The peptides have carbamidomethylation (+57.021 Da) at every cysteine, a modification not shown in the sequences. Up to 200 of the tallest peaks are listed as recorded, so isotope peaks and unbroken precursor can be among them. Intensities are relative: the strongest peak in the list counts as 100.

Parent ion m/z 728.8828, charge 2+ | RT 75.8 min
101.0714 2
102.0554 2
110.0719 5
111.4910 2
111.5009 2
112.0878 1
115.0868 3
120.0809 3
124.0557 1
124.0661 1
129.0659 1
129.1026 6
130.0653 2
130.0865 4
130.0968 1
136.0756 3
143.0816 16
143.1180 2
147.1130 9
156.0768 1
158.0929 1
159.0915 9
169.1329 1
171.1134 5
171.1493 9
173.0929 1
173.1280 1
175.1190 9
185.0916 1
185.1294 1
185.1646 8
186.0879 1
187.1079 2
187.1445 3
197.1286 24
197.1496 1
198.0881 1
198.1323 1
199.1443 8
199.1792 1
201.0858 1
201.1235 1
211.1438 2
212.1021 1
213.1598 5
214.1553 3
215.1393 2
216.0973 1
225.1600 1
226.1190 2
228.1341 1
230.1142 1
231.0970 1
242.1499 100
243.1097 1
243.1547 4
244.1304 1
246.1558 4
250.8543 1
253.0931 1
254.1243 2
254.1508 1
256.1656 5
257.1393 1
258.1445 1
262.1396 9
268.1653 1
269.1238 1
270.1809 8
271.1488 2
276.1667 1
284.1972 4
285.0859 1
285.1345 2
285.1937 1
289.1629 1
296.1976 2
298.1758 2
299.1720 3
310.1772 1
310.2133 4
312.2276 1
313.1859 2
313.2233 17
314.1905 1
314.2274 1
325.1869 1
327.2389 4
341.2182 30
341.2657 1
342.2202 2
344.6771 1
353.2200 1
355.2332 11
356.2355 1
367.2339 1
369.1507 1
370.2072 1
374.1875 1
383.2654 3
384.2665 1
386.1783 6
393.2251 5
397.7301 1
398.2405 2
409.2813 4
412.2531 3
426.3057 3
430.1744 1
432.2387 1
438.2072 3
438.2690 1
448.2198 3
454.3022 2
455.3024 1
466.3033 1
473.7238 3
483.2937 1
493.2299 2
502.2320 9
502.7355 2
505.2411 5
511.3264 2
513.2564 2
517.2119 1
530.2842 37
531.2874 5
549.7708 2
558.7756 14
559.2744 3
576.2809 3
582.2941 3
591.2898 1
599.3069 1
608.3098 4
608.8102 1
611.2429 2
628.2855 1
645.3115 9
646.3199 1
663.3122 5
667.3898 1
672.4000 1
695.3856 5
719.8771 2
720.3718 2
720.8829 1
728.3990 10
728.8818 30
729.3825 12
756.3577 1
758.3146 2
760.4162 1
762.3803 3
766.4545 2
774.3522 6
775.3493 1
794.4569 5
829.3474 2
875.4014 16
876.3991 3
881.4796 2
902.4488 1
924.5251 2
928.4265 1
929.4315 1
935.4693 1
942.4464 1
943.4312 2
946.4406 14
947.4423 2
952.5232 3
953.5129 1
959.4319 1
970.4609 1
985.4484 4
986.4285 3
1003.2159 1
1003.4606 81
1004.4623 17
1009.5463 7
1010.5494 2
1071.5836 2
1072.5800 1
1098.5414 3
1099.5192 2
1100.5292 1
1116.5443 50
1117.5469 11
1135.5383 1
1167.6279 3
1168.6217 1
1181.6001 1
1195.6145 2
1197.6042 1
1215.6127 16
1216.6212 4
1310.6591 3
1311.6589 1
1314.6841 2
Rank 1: AAVVLGATEDHFAR (very strong, 99%)
Modifications: none
Monoisotopic mass: 1455.7470 Da
Precursor mass error: +2.8 ppm
Matched intensity: 70%
Backbone bonds with an ion: 12 of 13
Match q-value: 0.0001
Measured neutral mass: 1455.751 Da
Residues whose order the peaks leave open: none
Fragment matches: 101.07 internal-GA-28; 102.06 Imm-E; 110.07 Imm-H; 112.09 Imm-R-17; 115.09 a_2; 120.08 Imm-F; 129.07 internal-GA; 143.08 b_2; 143.12 internal-AV-28; 158.09 y_1-17; 171.11 internal-AV; 171.15 internal-VV-28; 173.09 internal-AT; 175.12 y_1; 185.16 internal-VL-28; 199.14 internal-VV; 212.10 internal-GAT-18; 213.16 internal-VL; 214.16 a_3; 230.11 internal-GAT; 231.10 internal-TE; 242.15 b_3; 243.15 b_3 M+1; 246.16 y_2; 253.09 internal-DH; 257.14 internal-HF-28; 270.18 internal-AVV; 285.13 internal-HF; 312.23 internal-VVL; 313.22 a_4; 314.23 a_4 M+1; 341.22 b_4; 342.22 b_4 M+1; 383.27 internal-AVVL; 384.27 internal-AVVL M+1; 393.23 y_3; 426.31 a_5; 438.21 y_7^2+; 454.30 b_5; 455.30 b_5 M+1; 473.72 y_8^2+; 493.23 y_9-18^2+; 502.23 y_9^2+; 502.74 y_9^2+ M+1; 511.33 b_6; 513.26 y_4-17; 530.28 y_4; 531.29 y_4 M+1; 549.77 y_10-18^2+; 558.78 y_10^2+; 559.27 y_10^2+ M+1; 599.31 y_11-18^2+; 608.31 y_11^2+; 608.81 y_11^2+ M+1; 628.29 y_5-17; 645.31 y_5; 646.32 y_5 M+1; 719.88 parent-18^2+; 720.37 parent-17^2+; 728.88 parent^2+; 729.38 parent^2+ M+1; 774.35 y_6; 775.35 y_6 M+1; 875.40 y_7; 876.40 y_7 M+1; 928.43 y_8-18; 929.43 y_8-18 M+1; 946.44 y_8; 947.44 y_8 M+1; 985.45 y_9-18; 986.43 y_9-17; 1003.46 y_9; 1004.46 y_9 M+1; 1098.54 y_10-18; 1099.52 y_10-17; 1100.53 y_10-17 M+1; 1116.54 y_10; 1117.55 y_10 M+1; 1197.60 y_11-18; 1215.61 y_11; 1216.62 y_11 M+1; 1314.68 y_12

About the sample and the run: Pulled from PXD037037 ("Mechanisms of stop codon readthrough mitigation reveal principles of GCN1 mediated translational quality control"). The study covers Caenorhabditis elegans and Homo sapiens. The proteins underwent trypsin digestion. Measured on Q Exactive HF (HCD).